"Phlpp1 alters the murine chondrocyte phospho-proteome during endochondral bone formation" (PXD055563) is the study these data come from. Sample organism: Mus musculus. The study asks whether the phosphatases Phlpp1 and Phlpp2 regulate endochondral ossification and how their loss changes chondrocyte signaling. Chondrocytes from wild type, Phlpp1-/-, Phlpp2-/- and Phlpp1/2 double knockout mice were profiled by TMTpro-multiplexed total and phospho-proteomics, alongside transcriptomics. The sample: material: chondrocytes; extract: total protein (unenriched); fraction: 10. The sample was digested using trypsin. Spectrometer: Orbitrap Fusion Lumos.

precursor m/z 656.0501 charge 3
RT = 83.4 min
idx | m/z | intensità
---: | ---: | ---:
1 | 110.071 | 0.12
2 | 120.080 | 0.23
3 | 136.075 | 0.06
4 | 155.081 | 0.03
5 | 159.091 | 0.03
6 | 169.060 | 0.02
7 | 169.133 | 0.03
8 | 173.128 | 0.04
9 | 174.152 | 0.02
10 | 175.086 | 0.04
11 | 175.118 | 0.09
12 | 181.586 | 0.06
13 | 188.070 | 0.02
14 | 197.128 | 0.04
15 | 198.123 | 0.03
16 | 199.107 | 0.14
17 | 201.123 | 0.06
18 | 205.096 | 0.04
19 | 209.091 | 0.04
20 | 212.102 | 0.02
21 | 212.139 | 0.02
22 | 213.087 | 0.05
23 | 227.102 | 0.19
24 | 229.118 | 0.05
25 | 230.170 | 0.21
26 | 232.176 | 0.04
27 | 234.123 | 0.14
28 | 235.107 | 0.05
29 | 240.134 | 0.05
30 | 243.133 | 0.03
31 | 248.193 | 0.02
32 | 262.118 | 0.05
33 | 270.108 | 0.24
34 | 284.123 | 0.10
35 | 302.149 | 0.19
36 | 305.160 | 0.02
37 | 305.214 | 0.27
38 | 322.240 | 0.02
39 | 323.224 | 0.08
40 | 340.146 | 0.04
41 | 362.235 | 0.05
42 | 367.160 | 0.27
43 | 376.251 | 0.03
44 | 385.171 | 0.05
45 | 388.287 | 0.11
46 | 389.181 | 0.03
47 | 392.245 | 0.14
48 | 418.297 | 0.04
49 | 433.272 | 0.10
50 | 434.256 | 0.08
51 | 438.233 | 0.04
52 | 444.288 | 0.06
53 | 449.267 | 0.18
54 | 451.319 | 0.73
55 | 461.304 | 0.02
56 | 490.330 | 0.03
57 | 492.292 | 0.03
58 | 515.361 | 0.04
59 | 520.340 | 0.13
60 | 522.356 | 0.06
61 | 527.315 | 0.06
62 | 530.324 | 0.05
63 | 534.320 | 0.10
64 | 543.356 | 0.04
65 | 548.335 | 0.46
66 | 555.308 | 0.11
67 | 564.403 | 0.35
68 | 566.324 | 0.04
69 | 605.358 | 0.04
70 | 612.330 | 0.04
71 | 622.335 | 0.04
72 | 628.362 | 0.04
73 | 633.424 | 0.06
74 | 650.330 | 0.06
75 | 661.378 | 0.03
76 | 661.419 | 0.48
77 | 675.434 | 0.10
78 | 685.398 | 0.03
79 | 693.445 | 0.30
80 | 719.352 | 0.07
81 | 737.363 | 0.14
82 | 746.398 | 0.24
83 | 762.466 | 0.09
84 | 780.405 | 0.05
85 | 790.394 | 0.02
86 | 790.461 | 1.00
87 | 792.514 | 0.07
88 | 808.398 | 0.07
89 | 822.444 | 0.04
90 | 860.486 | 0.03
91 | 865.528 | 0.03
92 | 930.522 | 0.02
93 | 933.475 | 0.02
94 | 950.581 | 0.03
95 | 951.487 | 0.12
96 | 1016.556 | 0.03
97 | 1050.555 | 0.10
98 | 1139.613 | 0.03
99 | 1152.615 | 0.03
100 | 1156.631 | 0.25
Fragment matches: 451.319 is y1 +K(+304.21); 564.403 is y2 +I; 693.445 is y3 +E; 792.514 is y4 +V; 950.581 is y6 +GT; 362.235 is b1 +(+304.21)-G; 449.267 is b2 +S; 548.335 is b3 +V; 661.419 is b4 +L; 790.461 is b5 +E; 1016.556 is b7 +PE; 675.434 is y3-H2O; 530.324 is b3-H2O; 520.340 is a3; 633.424 is a4; 762.466 is a5; 173.128 is int. TV-CO; 199.107 is int. EP-CO; 201.123 is int. TV; 209.091 is int. EP-H2O; 227.102 is int. EP; 229.118 is int. VE; 243.133 is int. LE; 284.123 is int. PEG; 385.171 is int. PEGT; 305.214 is cleaved tag
Possible peptides:
  (+304.21)-GSVLEPEGTVEIK(+304.21), confident
Calculated monoisotopic mass: 1965.1280 Da; Error: +0.3 ppm; Protein: Acetyl-CoA carboxylase 1 (Acaca, Q5SWU9); Position in protein: 2114-2126; Observed mass: 1965.128 Da; Order not fixed by the main ion series: P6-E7, G8-T9